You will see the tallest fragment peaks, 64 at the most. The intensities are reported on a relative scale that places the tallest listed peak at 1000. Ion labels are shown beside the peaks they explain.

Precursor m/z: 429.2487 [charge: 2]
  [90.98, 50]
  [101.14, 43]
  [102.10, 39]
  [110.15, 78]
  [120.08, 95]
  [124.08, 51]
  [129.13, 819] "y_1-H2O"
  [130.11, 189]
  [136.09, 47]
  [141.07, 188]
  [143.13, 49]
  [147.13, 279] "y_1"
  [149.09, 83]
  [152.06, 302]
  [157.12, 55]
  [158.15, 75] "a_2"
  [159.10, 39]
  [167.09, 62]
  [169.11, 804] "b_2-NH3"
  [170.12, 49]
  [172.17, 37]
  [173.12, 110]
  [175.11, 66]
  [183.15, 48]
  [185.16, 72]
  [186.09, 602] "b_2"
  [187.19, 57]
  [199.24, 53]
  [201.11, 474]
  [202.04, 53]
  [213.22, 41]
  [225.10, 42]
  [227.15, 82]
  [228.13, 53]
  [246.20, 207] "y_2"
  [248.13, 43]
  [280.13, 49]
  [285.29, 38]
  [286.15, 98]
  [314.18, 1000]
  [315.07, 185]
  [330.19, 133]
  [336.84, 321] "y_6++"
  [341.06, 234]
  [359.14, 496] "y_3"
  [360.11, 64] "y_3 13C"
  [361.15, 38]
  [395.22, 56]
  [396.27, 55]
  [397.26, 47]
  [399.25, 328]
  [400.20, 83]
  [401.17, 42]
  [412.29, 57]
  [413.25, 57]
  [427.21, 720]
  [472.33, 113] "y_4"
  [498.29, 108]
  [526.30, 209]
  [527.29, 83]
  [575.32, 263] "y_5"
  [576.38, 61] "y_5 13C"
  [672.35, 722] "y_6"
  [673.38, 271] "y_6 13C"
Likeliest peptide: GQPCILVK, probability 0.99
Modifications: none; Molecular formula: C38H68N10O10S; Share of listed intensity explained: 45%; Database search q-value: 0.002; Protein's organism: Mus musculus; Observed mass: 856.483 Da

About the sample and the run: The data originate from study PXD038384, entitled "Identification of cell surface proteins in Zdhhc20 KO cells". Origin (species): Mus musculus. ZDHHC20, a palmitoyl transferase found in an shRNA screen to promote the metastatic outgrowth of pancreatic cancer cells, was knocked out by CRISPR/Cas9 in mouse pancreatic cancer cells. The cell surface proteome of the knockout cells was compared with that of the parental cells. Sample conditions: material: pancreatic cancer cells; genotype: wild type (parental); extract: cell surface biotinylation enrichment. Protease: trypsin. Fragment spectra were generated by HCD and measured on Orbitrap Fusion Lumos. MS2 resolution: low (0.5 m/z tolerance).